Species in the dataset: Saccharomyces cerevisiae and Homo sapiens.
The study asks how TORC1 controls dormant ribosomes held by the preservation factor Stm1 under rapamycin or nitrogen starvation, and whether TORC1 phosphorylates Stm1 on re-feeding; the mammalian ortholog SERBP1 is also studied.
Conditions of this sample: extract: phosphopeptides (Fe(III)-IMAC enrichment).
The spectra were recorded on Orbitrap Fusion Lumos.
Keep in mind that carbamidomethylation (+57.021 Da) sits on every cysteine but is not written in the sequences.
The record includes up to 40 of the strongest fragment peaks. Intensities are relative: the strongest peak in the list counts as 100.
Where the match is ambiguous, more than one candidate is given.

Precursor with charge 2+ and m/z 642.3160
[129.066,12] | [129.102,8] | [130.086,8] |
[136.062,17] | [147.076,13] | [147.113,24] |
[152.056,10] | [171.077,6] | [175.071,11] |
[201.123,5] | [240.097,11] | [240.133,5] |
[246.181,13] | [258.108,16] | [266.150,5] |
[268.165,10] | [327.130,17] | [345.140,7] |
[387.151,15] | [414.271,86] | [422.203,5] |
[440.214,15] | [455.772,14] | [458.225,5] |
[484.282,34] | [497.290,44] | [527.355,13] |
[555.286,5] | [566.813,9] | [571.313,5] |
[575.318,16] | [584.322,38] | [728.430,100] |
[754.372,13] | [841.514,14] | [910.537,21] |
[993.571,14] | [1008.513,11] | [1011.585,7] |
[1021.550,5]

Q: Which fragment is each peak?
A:
147.113 → y1
246.181 → y2
414.271 → y4
527.355 → y5
728.430 → y7
841.514 → y8
1008.513 → y9
555.286 → y10^2
175.071 → b2
129.102 → y1-H2O
130.086 → y1-NH3
910.537 → y9-H3PO4
455.772 → y9-H3PO4^2
1011.585 → y10-H3PO4
258.108 → b3-H2O
345.140 → b4-H3PO4
458.225 → b5-H3PO4
147.076 → a2
201.123 → internal LS
268.165 → internal PAV

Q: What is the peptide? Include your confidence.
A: SSTS[Phospho]LSNLPAVK
Chance of being right: 0.98
Close rivals: none in contention